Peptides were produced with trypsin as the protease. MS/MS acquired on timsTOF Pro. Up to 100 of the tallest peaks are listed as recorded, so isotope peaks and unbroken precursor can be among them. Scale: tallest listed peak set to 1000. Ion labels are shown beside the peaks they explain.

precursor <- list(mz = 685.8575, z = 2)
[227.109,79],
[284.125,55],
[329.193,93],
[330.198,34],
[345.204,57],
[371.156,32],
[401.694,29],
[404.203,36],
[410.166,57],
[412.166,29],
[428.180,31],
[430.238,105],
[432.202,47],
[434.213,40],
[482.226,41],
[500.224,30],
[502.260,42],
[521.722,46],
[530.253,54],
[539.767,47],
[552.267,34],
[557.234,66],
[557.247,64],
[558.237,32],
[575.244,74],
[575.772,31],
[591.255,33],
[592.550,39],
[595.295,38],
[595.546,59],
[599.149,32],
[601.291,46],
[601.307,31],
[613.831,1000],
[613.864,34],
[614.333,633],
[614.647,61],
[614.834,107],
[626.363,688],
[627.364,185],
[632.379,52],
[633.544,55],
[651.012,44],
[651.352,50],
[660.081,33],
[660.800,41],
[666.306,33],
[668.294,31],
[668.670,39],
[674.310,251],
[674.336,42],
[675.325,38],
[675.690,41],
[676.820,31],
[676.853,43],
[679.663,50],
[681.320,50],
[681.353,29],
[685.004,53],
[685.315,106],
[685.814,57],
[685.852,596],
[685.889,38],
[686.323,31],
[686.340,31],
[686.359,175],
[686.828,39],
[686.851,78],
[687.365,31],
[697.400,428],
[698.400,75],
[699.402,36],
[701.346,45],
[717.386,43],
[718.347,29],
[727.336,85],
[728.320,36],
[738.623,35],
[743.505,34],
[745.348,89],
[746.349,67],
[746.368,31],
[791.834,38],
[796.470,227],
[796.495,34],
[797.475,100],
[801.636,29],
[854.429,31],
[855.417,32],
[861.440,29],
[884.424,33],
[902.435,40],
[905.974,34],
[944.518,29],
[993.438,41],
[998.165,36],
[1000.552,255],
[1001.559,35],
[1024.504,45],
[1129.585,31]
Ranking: unidentified
Neutral mass: 1369.700 Da